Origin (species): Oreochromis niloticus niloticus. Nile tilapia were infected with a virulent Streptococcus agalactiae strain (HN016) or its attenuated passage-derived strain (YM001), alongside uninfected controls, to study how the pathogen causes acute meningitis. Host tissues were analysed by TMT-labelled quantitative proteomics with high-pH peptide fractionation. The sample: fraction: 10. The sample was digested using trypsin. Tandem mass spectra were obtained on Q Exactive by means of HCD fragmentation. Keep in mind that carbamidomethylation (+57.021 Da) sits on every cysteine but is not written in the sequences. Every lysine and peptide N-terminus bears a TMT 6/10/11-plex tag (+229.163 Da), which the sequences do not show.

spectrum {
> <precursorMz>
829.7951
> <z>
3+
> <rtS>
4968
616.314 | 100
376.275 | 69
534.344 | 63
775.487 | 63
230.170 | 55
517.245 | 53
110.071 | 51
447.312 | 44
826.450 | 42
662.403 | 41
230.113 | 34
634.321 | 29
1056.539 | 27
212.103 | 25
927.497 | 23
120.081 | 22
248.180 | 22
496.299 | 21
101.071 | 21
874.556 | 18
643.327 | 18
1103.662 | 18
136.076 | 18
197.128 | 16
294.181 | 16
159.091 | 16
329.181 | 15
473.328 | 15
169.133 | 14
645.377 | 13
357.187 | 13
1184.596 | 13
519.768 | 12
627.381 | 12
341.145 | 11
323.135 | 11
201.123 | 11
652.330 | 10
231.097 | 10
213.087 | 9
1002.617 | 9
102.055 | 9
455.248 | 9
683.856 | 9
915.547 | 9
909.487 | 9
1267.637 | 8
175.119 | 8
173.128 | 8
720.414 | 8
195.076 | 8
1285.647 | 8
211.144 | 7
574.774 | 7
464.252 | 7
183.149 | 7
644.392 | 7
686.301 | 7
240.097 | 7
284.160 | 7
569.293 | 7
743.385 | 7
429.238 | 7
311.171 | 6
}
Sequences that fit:
#1 GDDVPLTEQTVTQVLQSAK	99%
Elemental formula: C102[13C]8H185N25[15N]2O37 | Monoisotopic mass: 2486.3634 Da | Bond coverage: 15 of 18 | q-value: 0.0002 | Protein's organism: Oreochromis niloticus | Precursor neutral mass: 2486.363 Da
Annotation:
m/z 376.275: y_1
m/z 447.312: y_2
m/z 534.344: y_3
m/z 662.403: y_4
m/z 775.487: y_5
m/z 874.556: y_6
m/z 1002.617: y_7
m/z 1103.662: y_8
m/z 517.245: b_3
m/z 616.314: b_4
m/z 826.450: b_6
m/z 927.497: b_7
m/z 1056.539: b_8
m/z 1184.596: b_9
m/z 1285.647: b_10
m/z 644.392: y_4-18
m/z 645.377: y_4-17
m/z 909.487: b_7-18
m/z 1267.637: b_10-18
m/z 169.133: internal-VP-28
m/z 173.128: internal-TV-28
m/z 183.149: internal-PL-28
m/z 197.128: internal-VP
m/z 201.123: internal-TV
m/z 211.144: internal-PL
m/z 212.103: internal-QT-18
m/z 213.087: internal-TE-18
m/z 230.113: internal-QT
m/z 231.097: internal-TE
m/z 311.171: internal-QTV-18
m/z 329.181: internal-QTV
m/z 569.293: internal-PLTEQ
m/z 101.071: imm(Q)
m/z 102.055: imm(E)
m/z 230.170: cleaved tag